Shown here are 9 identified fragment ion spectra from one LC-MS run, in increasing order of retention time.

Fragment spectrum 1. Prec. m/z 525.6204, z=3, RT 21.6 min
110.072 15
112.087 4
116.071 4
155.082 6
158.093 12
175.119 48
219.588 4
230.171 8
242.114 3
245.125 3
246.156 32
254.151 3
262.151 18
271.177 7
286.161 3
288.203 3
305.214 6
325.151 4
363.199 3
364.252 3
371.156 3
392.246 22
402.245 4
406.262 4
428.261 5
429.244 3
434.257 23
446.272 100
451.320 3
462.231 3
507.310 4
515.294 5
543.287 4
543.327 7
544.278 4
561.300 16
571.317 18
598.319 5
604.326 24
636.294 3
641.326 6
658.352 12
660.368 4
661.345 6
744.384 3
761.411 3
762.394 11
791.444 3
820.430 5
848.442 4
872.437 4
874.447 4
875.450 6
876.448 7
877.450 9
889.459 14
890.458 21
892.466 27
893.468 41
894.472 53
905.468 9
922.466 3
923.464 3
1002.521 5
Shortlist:
  [TMTpro]-EHPGSTVVTDAR picked at isotope +2, 0.99
Elemental formula: C60[13C]7H110N18[15N]2O23
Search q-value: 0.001
Interpreted peaks: imm H 110.072, imm R-17 112.087, y1-17 158.093, y1 175.119, int PGS 242.114, y2 246.156, b2^2+ 286.161, intact tag 305.214, b4^2+ 363.199, a1 406.262, b1 434.257, y4 462.231, y5-18 543.287, y5-17 544.278, y5 561.300, b2 571.317, y6 660.368, y7-17 744.384, y7 761.411, y8 848.442, y9 905.468, y10 1002.521

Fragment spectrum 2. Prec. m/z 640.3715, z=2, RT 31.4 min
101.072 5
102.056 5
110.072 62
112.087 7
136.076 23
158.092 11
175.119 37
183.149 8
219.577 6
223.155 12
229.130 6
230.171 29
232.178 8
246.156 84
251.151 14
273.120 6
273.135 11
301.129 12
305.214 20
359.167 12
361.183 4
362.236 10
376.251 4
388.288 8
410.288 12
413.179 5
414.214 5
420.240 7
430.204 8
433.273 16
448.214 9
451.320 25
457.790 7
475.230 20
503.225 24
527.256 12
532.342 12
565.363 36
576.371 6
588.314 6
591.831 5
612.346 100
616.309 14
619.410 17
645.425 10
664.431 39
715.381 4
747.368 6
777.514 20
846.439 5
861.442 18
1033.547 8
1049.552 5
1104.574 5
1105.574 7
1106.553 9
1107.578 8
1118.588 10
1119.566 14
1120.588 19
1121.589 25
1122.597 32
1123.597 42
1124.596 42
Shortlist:
  TTYHLVNK[TMTpro], 0.99
Elemental formula: C52[13C]7H95N13[15N]2O16
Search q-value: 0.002
Interpreted peaks: imm H 110.072, imm Y 136.076, intact tag 305.214, int YHL 414.214, y1 451.320, y5^2+ 457.790, a4 475.230, b4 503.225, y2 565.363, a5 588.314, b5 616.309, y3 664.431, b6 715.381, y4 777.514

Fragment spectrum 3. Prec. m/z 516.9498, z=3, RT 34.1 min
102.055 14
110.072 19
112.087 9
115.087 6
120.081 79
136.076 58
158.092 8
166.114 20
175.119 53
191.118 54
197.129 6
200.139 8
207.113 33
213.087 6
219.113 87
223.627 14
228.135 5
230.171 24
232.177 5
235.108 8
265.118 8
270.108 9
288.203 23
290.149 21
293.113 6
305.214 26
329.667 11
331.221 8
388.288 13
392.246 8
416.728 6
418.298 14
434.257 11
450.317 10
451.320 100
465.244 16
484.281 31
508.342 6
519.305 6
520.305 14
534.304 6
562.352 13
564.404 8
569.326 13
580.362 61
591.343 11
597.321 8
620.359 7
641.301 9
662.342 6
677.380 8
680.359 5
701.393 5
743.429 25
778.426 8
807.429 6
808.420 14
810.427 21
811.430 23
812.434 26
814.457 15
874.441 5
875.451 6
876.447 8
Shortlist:
  [TMTpro]-ISN[Deamidated]GTLPDDRR, 0.90
Elemental formula: C58[13C]7H110N18[15N]2O23
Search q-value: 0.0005
Interpreted peaks: imm R-17 112.087, y1-17 158.092, y2^2+ 166.114, y1 175.119, y3^2+ 223.627, intact tag 305.214, y5^2+ 329.667, y2 331.221, b1 418.298, y8^2+ 465.244, b3 620.359, y5-17 641.301, b4 677.380, b5 778.426

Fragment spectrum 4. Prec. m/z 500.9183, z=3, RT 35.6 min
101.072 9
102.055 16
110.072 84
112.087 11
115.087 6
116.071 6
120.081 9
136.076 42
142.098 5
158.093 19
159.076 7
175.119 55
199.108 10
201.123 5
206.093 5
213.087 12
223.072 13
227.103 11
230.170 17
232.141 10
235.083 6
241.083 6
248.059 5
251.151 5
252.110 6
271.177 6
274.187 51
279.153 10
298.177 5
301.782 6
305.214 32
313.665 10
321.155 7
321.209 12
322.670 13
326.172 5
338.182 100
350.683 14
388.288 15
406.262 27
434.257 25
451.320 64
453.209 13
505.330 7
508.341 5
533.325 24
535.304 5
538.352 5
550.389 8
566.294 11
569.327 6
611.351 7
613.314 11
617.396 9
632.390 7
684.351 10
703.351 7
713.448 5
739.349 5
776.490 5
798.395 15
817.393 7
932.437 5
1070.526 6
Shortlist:
  [TMTpro]-TYN[Deamidated]NHLDYR, 0.98
Elemental formula: C60[13C]7H98N16[15N]2O21
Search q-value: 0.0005
Interpreted peaks: imm H 110.072, imm R-17 112.087, imm Y 136.076, y1-17 158.093, y1 175.119, int HL 251.151, int NH 252.110, intact tag 305.214, y2-17 321.155, y2 338.182, b1 406.262, y3 453.209, y4 566.294, b2 569.327, b3 684.351, y5 703.351, b4 798.395, y6 817.393

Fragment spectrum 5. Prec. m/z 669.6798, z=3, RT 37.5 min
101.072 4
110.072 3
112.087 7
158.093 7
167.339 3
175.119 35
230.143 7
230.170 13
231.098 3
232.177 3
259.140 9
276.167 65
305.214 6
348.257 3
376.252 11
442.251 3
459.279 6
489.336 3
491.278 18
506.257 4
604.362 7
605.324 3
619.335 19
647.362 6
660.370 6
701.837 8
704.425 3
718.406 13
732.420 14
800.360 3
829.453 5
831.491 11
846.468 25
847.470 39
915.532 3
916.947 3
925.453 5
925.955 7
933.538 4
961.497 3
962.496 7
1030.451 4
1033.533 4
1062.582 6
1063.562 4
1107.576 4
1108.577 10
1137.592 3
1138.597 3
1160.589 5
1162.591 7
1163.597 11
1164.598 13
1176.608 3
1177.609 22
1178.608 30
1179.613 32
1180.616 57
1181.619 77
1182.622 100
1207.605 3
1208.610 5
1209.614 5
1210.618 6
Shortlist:
  [TMTpro]-ALDNLQTENEDQRR picked at isotope +1, 0.90
Elemental formula: C75[13C]7H137N25[15N]2O31
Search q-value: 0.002
Interpreted peaks: imm Q 101.072, imm R-17 112.087, y1-17 158.093, y1 175.119, y3^2+ 230.143, intact tag 305.214, a1 348.257, b1 376.252, y3-17 442.251, y3 459.279, b2 489.336, b3 604.362, y11^2+ 701.837, b4 718.406, y6-17 800.360, b5 831.491, y8-17 1030.451

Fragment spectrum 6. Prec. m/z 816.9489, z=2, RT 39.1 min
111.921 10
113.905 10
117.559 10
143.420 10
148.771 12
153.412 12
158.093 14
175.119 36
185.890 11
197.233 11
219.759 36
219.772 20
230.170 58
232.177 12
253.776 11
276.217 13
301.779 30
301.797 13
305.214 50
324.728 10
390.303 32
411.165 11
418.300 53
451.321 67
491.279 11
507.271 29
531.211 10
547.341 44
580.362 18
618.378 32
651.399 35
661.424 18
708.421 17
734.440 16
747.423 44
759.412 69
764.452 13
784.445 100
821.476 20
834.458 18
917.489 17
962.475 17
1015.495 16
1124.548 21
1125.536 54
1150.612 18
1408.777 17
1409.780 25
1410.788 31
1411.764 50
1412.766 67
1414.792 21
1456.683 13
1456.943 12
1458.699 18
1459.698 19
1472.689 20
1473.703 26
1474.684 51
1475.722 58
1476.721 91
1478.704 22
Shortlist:
  [TMTpro]-IEAESM[Oxidation]AEK[TMTpro] picked at isotope +1, 0.99
Elemental formula: C57[13C]14H120N12[15N]4O24S
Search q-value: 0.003
Interpreted peaks: intact tag 305.214, a1 390.303, b1 418.300, y1 451.321, b2 547.341, y2 580.362, b3 618.378, y3 651.399, y4-64 734.440, b4 747.423, p-64^2+ 784.445, b5 834.458, b6-64 917.489

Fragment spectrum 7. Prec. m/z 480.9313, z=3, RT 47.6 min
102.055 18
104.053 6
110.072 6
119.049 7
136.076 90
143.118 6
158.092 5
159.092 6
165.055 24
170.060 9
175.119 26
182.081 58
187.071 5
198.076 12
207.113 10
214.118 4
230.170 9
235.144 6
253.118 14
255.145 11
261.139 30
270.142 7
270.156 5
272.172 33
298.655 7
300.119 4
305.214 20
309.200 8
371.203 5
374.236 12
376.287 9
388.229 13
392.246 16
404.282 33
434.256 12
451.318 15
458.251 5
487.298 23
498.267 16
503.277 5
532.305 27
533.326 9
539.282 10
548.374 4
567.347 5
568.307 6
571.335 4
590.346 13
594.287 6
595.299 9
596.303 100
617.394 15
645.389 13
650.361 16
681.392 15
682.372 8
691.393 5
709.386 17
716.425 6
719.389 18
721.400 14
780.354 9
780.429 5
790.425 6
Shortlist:
  [TMTpro]-VEGEAYVNVR picked at isotope +1, 0.99
Elemental formula: C57[13C]7H103N15[15N]2O20
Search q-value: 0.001
Interpreted peaks: imm E 102.055, imm Y 136.076, y1-17 158.092, y1 175.119, intact tag 305.214, y3-17 371.203, a1 376.287, y3 388.229, b1 404.282, y4 487.298, b2 533.326, b3 590.346, y5 650.361, a4 691.393, b4 719.389, y6 721.400, b5 790.425

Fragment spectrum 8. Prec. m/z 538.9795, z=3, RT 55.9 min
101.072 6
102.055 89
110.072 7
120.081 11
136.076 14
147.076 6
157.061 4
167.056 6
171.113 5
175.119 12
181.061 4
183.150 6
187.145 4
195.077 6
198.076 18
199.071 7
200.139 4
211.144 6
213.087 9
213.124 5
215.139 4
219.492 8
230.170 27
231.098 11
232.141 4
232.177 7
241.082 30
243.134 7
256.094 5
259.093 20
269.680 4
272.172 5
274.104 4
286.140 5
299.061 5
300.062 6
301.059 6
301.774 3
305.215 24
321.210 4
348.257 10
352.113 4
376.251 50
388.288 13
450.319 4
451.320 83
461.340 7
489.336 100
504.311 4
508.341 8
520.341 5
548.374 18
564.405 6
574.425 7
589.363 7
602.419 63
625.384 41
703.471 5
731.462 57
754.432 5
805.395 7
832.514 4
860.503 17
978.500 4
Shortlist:
  [TMTpro]-ALLEEESSK[TMTpro] picked at isotope +1, 0.99
Elemental formula: C58[13C]14H122N12[15N]4O24
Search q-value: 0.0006
Interpreted peaks: imm E 102.055, int LE-28 215.139, int EE-28 231.098, int EE-18 241.082, int LE 243.134, int EE 259.093, y2^2+ 269.680, intact tag 305.215, a1 348.257, b1 376.251, y1 451.320, a2 461.340, b2 489.336, y2-18 520.341, a3 574.425, b3 602.419, y3 625.384, a4 703.471, b4 731.462, y4 754.432, a5 832.514, b5 860.503

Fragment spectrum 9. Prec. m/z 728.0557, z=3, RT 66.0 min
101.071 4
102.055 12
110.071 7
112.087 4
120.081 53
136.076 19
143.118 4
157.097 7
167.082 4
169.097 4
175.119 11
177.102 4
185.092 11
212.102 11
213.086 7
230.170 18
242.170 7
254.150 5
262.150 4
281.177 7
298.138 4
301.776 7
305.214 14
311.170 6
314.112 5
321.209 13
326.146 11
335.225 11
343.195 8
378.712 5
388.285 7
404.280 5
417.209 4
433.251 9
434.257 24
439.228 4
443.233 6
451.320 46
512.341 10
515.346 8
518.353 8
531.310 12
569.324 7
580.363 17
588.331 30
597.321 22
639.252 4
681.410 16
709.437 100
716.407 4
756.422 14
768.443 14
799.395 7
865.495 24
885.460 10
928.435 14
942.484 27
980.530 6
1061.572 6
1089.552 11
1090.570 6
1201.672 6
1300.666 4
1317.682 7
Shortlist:
  [TMTpro]-PEGPAEGFIDPSTEK[TMTpro], 0.99
Elemental formula: C85[13C]14H154N18[15N]4O32
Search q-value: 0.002
Termini: one end was not made by the enzyme
Interpreted peaks: imm E 102.055, imm F 120.081, int PAE 298.138, intact tag 305.214, y5^2+ 433.251, y1 451.320, b2 531.310, y2 580.363, b3 588.331, y3 681.410, b5 756.422, y4 768.443, y5 865.495, b6 885.460, b7 942.484, y6 980.530, b8 1089.552

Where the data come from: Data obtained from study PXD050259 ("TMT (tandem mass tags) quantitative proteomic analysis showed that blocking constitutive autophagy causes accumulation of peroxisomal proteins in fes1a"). The sample was obtained from Arabidopsis thaliana. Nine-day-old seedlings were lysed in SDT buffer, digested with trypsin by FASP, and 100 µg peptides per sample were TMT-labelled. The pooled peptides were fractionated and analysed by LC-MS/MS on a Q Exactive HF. Sample details: material: seedlings; medium: MS solid medium. Peptides were generated by digestion with trypsin. Mass spectrometer: Q Exactive HF. Fragmentation method: HCD.